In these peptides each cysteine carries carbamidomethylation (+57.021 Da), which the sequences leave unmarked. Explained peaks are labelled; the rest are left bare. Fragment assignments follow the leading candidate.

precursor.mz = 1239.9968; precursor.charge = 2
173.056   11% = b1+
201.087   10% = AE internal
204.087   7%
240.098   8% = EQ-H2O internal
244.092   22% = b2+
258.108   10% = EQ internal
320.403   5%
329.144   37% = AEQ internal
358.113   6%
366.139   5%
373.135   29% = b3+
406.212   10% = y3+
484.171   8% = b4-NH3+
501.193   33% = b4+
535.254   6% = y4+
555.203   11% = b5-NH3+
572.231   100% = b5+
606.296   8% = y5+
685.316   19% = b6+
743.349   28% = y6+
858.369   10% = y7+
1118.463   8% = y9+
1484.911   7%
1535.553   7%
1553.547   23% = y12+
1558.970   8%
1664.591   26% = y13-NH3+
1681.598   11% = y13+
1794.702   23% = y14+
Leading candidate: [+43.0058]-EAEQALLQCCDMEDHAECVK, probability 90%
Monoisotopic mass: 2477.9920 Da | Precursor neutral mass: 2477.979 Da | Residues whose order the peaks leave open: C9-D11, M12-E13, C18-K20

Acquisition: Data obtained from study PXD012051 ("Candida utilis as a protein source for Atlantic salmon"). The sample originates from Salmo salar. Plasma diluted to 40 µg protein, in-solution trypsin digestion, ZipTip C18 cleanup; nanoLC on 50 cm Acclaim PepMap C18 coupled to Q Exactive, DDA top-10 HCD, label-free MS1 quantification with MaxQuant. The proteins had been digested by trypsin. For these measurements the instrument was Q Exactive.